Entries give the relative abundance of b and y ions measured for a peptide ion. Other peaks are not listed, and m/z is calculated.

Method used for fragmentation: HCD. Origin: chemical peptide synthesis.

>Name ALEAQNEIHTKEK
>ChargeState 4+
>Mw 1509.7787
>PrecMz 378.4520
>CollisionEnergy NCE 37
Peak,Mass,Relative intensity,annotation
1,147.113,470,y1
2,185.128,1000,b2
3,276.155,348,y2
4,314.171,420,b3
5,321.682,340,y5++
6,378.224,24,y6++
7,385.208,179,b4
8,404.250,237,y3
9,505.298,503,y4
10,642.357,457,y5
11,755.441,77,y6

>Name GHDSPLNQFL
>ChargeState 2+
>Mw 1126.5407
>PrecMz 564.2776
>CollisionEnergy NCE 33
Peak,Mass,Relative intensity,annotation
1,132.102,340,y1
2,195.088,202,b2
3,247.603,212,b5++
4,279.170,511,y2
5,304.145,116,b6++
6,310.115,188,b3
7,361.167,299,b7++
8,397.147,502,b4
9,425.196,221,b8++
10,494.199,390,b5
11,498.730,41,b9++
12,607.283,912,b6
13,721.326,469,b7
14,849.385,1000,b8
15,996.453,102,b9

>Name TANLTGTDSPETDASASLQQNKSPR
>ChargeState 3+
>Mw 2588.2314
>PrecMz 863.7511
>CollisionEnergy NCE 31
Peak,Mass,Relative intensity,annotation
1,173.092,441,b2
2,175.119,58,y1
3,272.172,261,y2
4,287.135,951,b3
5,359.204,414,y3
6,400.219,207,b4
7,485.775,33,y8++
8,487.299,97,y4
9,501.267,106,b5
10,529.291,24,y9++
11,558.288,20,b6
12,601.342,139,y5
13,608.326,31,y11++
14,643.844,113,y12++
15,701.358,67,y13++
16,729.400,215,y6
17,751.882,177,y14++
18,774.363,18,b8
19,816.403,47,y15++
20,857.459,294,y7
21,864.929,911,y16++
22,908.445,709,y17++
23,965.959,372,y18++
24,970.543,146,y8
25,1016.483,251,y19++
26,1044.993,906,y20++
27,1057.575,367,y9
28,1087.490,149,b11
29,1095.517,1000,y21++
30,1128.612,272,y10
31,1152.059,133,y22++
32,1209.081,67,y23++
33,1215.644,333,y11
34,1286.681,304,y12
35,1401.708,188,y13
36,1502.756,144,y14
37,1631.798,49,y15
38,1728.851,122,y16

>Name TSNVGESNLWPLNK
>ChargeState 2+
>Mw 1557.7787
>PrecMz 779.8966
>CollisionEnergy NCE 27
Peak,Mass,Relative intensity,annotation
1,147.113,36,y1
2,189.087,37,b2
3,261.156,108,y2
4,303.130,201,b3
5,402.198,112,b4
6,459.220,18,b5
7,471.293,1000,y4
8,588.262,29,b6
9,628.835,7,y11++
10,657.372,159,y5
11,675.294,6,b7
12,685.857,8,y12++
13,884.499,34,y7
14,902.421,87,b9
15,971.531,144,y8
16,1088.501,77,b10
17,1100.573,87,y9
18,1157.595,561,y10
19,1185.553,6,b11
20,1256.663,105,y11
21,1370.706,29,y12

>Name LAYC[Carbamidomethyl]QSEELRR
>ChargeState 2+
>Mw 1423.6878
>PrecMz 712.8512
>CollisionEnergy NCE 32
Peak,Mass,Relative intensity,annotation
1,175.119,1000,y1
2,185.128,418,b2
3,331.220,60,y2
4,348.192,187,b3
5,395.214,63,y6++
6,444.304,313,y3
7,459.244,65,y7++
8,508.222,96,b4
9,539.259,290,y8++
10,573.347,175,y4
11,620.791,814,y9++
12,656.309,631,y10++
13,789.421,205,y6
14,852.356,65,b7
15,917.480,140,y7
16,981.398,99,b8
17,1077.511,188,y8
18,1240.574,102,y9
19,1250.583,368,b10
20,1311.611,75,y10

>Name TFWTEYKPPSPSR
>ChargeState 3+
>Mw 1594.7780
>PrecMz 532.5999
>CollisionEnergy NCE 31
Peak,Mass,Relative intensity,annotation
1,175.119,19,y1
2,249.123,156,b2
3,272.148,13,y5++
4,320.674,208,y6++
5,359.204,41,y3
6,384.722,50,y7++
7,435.203,25,b3
8,446.236,13,y4
9,466.253,36,y8++
10,530.775,75,y9++
11,536.250,10,b4
12,543.289,153,y5
13,581.299,278,y10++
14,619.298,8,b10++
15,640.341,1000,y6
16,674.338,475,y11++
17,747.872,33,y12++
18,768.436,93,y7
19,931.500,72,y8
20,1060.542,45,y9
21,1161.590,9,y10

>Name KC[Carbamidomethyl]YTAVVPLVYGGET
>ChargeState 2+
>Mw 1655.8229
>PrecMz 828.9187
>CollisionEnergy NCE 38
Peak,Mass,Relative intensity,annotation
1,120.066,254,y1
2,249.108,65,y2
3,289.133,143,b2
4,306.130,23,y3
5,363.151,67,y4
6,411.713,94,b7++
7,452.196,95,b3
8,460.239,225,b8++
9,526.214,151,y5
10,553.244,27,b4
11,624.281,252,b5
12,625.283,62,y6
13,723.349,663,b6
14,822.418,1000,b7
15,835.420,109,y8
16,919.471,33,b8
17,934.488,40,y9
18,1032.555,318,b9
19,1033.556,116,y10
20,1131.623,78,b10
21,1351.708,48,b12

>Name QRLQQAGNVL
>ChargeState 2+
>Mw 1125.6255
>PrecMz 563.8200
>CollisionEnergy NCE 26
Peak,Mass,Relative intensity,annotation
1,132.102,61,y1
2,231.170,171,y2
3,285.167,55,b2
4,327.688,32,b5++
5,363.206,90,b6++
6,391.717,63,b7++
7,398.251,48,b3
8,402.235,24,y4
9,448.738,818,b8++
10,473.272,18,y5
11,498.273,1000,b9++
12,526.310,160,b4
13,601.330,29,y6
14,654.368,214,b5
15,725.405,235,b6
16,782.427,171,b7
17,896.470,868,b8
18,995.538,139,b9

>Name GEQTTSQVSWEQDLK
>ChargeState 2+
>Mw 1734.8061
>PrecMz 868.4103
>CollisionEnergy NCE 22
Peak,Mass,Relative intensity,annotation
1,147.113,120,y1
2,187.071,67,b2
3,260.197,110,y2
4,315.130,170,b3
5,375.224,127,y3
6,416.178,185,b4
7,503.282,180,y4
8,517.225,133,b5
9,604.257,102,b6
10,632.325,247,y5
11,711.349,41,y12++
12,732.316,132,b7
13,775.378,265,y13++
14,818.404,252,y6
15,831.384,439,b8
16,839.900,71,y14++
17,905.436,1000,y7
18,918.416,114,b9
19,1004.505,430,y8
20,1104.496,56,b10
21,1132.563,241,y9
22,1219.595,522,y10
23,1233.538,66,b11
24,1320.643,271,y11
25,1361.597,43,b12
26,1421.691,217,y12
27,1476.624,40,b13
28,1549.749,8,y13
29,1589.708,60,b14

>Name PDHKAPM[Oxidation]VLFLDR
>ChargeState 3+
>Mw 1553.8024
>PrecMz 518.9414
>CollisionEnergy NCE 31
Peak,Mass,Relative intensity,annotation
1,175.119,255,y1
2,213.087,164,b2
3,239.624,8,b4++
4,275.143,16,b5++
5,275.653,34,y4++
6,290.146,64,y2
7,323.669,59,b6++
8,332.195,39,y5++
9,350.146,67,b3
10,397.187,282,b7++
11,403.230,271,y3
12,446.721,327,b8++
13,455.247,14,y7++
14,478.241,58,b4
15,503.263,138,b9++
16,503.773,316,y8++
17,539.292,30,y9++
18,549.278,115,b5
19,550.298,1000,y4
20,576.797,32,b10++
21,603.339,102,y10++
22,633.339,15,b11++
23,663.382,494,y5
24,671.869,237,y11++
25,690.853,18,b12++
26,729.382,127,y12++
27,762.451,191,y6
28,793.366,27,b7
29,892.435,26,b8
30,909.486,27,y7
31,1006.539,79,y8
32,1077.576,45,y9
33,1205.671,12,y10

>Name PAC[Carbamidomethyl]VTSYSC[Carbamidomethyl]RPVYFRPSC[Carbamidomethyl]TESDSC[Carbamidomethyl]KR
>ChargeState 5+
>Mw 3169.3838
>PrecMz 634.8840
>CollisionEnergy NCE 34
Peak,Mass,Relative intensity,annotation
1,169.097,688,b2
2,175.119,636,y1
3,275.642,355,y4++
4,303.214,111,y2
5,329.128,505,b3
6,333.155,75,y5++
7,376.671,149,y6++
8,428.196,112,b4
9,463.245,168,y3
10,550.277,548,y4
11,616.276,63,b6
12,665.304,234,y5
13,752.336,420,y6
14,798.025,245,y19+++
15,852.379,236,y20+++
16,881.378,521,y7
17,881.390,521,y21+++
18,896.891,110,y14++
19,915.072,1000,y22+++
20,948.095,191,y23+++
21,994.951,127,y16++

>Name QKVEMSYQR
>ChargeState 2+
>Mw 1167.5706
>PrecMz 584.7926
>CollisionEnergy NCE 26
Peak,Mass,Relative intensity,annotation
1,175.119,87,y1
2,257.161,76,b2
3,303.178,53,y2
4,356.229,154,b3
5,466.241,117,y3
6,520.763,164,y8++
7,553.273,434,y4
8,684.313,391,y5
9,813.356,666,y6
10,912.424,1000,y7

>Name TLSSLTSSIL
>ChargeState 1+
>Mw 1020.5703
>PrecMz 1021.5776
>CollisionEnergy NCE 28
Peak,Mass,Relative intensity,annotation
1,215.139,384,b2
2,245.186,115,y2
3,302.171,484,b3
4,332.218,69,y3
5,389.203,946,b4
6,419.250,102,y4
7,502.287,1000,b5
8,520.298,282,y5
9,603.335,912,b6
10,633.382,93,y6
11,690.367,840,b7
12,720.414,62,y7
13,777.399,408,b8
14,890.483,426,b9

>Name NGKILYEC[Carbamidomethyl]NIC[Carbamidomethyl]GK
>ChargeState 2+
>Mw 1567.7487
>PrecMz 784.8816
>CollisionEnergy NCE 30
Peak,Mass,Relative intensity,annotation
1,147.113,99,y1
2,204.134,171,y2
3,300.167,386,b3
4,364.165,367,y3
5,413.251,585,b4
6,526.335,238,b5
7,591.292,117,y5
8,689.398,122,b6
9,699.349,169,y11++
10,727.860,113,y12++
11,751.323,271,y6
12,880.365,428,y7
13,1043.428,812,y8
14,1156.513,1000,y9
15,1269.597,667,y10